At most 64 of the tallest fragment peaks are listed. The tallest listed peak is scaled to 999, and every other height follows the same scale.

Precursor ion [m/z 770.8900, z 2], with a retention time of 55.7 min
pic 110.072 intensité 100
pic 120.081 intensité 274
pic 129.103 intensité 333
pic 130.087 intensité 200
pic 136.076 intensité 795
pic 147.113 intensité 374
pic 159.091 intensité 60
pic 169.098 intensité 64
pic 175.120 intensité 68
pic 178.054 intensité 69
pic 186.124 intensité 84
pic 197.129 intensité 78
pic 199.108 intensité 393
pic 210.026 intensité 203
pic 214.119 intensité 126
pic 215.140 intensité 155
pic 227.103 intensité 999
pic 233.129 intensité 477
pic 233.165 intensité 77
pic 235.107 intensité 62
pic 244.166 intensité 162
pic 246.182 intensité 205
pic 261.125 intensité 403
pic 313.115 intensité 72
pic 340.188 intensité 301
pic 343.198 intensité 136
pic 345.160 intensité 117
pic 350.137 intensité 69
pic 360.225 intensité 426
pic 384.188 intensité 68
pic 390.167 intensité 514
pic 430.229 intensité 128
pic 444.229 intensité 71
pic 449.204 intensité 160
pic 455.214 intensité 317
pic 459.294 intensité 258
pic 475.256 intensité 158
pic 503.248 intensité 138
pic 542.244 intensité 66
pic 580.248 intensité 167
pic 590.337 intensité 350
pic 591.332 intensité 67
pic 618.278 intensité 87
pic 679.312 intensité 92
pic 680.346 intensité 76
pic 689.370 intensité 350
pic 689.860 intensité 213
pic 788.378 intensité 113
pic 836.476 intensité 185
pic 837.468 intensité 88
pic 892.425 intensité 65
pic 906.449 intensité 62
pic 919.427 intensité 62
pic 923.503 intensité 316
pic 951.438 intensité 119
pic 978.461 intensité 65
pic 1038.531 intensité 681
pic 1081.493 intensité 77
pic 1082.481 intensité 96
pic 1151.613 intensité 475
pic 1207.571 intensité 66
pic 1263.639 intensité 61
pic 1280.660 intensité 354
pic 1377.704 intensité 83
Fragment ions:
147.113  y1 +K
246.182  y2 +V
360.225  y3 +N
459.294  y4 +V
590.337  y5 +M
836.476  y7 +FV
923.503  y8 +S
1038.531  y9 +D
1151.613  y10 +I
1280.660  y11 +E
1377.704  y12 +P
261.125  b2 +YP
390.167  b3 +E
503.248  b4 +I
618.278  b5 +D
951.438  b8 +SFV
1082.481  b9 +M
129.103  y1-18
130.087  y1-17
343.198  y3-17
1263.639  y11-17
233.129  a2
475.256  a4
186.124  internal VN-28
199.108  internal PE-28
214.119  internal VN
227.103  internal PE
235.107  internal SF
340.188  internal PEI
345.160  internal MVN
350.137  internal DSF
444.229  internal VMVN
449.204  internal DSFV
455.214  internal PEID
542.244  internal PEIDS
120.081  imm. F
136.076  imm. Y
Matches: {"YPEIDSFVMVNVK": "very strong, 99%"}
PTMs: none; Formula: C71H109N15O21S; Protein match: Eukaryotic translation initiation factor 2 subunit alpha (FUG_LOCUS356207, A0A2H3FK64); Protein positions: 13-25; Protein's organism: Gibberella zeae; Precursor neutral mass: 1539.765 Da

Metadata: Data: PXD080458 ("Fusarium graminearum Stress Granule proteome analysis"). The sample was prepared from Fusarium graminearum. The sample: extract: stress granule-enriched fraction. Proteolysis: trypsin. MS instrument: Q Exactive.